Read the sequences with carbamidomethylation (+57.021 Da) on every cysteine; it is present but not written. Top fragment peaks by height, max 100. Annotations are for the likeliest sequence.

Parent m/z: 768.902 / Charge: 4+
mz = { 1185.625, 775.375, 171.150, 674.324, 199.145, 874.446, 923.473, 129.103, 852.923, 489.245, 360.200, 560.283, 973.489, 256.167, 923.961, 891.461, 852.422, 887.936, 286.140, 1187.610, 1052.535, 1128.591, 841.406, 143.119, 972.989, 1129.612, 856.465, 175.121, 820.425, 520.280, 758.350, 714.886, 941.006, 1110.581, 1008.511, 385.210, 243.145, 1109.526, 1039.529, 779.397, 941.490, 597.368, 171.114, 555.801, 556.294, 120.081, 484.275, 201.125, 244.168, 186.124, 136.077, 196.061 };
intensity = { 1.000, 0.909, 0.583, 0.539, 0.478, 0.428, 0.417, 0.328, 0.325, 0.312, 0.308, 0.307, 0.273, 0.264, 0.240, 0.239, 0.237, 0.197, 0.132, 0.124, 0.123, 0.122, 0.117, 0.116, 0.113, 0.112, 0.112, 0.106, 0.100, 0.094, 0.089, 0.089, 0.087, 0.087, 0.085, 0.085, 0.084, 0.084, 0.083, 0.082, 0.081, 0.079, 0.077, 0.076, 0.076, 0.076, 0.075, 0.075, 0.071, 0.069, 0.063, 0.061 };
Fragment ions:
* 175.121 = y1
* 360.200 = y3
* 489.245 = y4
* 560.283 = y5
* 674.324 = y6
* 775.375 = y7
* 874.446 = y8
* 1185.625 = y11
* 852.422 = y16^2
* 887.936 = y17^2
* 923.473 = y18^2
* 972.989 = y19^2
* 1008.511 = y20^2
* 199.145 = b2
* 256.167 = b3
* 484.275 = b5
* 597.368 = b6
* 856.465 = b9
* 1128.591 = b12
* 758.350 = y7-17
* 820.425 = y16-64^2
* 891.461 = y18-64^2
* 1039.529 = b11-18
* 1110.581 = b12-18
* 171.150 = a2
* 143.119 = internal GI-28
* 171.114 = internal GI
* 186.124 = internal GK
* 201.125 = internal VT
* 243.145 = internal GGK
* 286.140 = internal GID
* 385.210 = internal VGID
* 852.923 = y16^2+i
Potential peptides:
* VVGIDLGTTNSAVAAM(ox)EGGKPTIVTNAEGQR	99%
Modifications: oxidation on M16
Intensity explained: 78%
Backbone bonds with an ion: 18 of 30
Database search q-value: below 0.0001

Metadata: Origin (species): Arabidopsis thaliana. Protein digestion was performed with trypsin. Tandem mass spectra were obtained on Q Exactive.